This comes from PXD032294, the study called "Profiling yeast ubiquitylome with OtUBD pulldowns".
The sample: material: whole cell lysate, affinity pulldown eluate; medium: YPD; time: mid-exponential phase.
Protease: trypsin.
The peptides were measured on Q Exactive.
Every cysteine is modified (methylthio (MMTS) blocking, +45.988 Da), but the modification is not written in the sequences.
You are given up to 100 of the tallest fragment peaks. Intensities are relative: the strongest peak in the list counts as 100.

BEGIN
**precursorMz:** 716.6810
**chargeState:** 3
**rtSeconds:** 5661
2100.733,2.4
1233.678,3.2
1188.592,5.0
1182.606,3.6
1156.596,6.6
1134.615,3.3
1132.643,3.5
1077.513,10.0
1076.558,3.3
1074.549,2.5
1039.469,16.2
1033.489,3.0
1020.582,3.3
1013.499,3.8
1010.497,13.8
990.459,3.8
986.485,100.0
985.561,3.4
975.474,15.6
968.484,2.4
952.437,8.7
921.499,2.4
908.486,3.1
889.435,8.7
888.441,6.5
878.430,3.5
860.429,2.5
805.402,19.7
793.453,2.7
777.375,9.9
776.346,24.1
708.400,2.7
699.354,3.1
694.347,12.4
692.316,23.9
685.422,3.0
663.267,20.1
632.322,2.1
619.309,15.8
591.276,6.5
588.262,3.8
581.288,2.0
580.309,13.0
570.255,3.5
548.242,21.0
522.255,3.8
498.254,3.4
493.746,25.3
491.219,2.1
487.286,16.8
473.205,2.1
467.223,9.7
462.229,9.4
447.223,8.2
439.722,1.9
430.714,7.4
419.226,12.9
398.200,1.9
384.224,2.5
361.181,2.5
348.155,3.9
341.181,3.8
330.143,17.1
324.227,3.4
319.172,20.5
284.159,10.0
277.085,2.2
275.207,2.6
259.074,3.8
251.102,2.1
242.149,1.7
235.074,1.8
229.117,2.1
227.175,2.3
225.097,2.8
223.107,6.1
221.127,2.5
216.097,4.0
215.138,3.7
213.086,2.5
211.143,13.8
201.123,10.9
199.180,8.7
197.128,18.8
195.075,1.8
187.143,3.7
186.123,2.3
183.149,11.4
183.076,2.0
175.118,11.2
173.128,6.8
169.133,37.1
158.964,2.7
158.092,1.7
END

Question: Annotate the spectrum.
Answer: 175.118 -> y1; 361.181 -> y3; 462.229 -> y4; 591.276 -> y5; 692.316 -> y6; 805.402 -> y7; 952.437 -> y8; 1039.469 -> y9; 225.097 -> b2; 467.223 -> b4; 580.309 -> b5; 694.347 -> b6; 398.200 -> b7(2+); 158.092 -> y1-NH3; 223.107 -> y4-NH3(2+); 888.441 -> y8-CH4SO; 975.474 -> y9-CH4SO; 776.346 -> y14-NH3(2+); 889.435 -> y16-NH3(2+); 878.430 -> b8-H2O; 439.722 -> b8-H2O(2+); 348.155 -> SM[+15.9949]L internal; 447.223 -> VSM[+15.9949]L internal; 491.219 -> M[+15.9949]LTE internal

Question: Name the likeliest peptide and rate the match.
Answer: HSELINTTNVSM[+15.9949]LTETGER
Match confidence: 99%
Runners-up: nothing close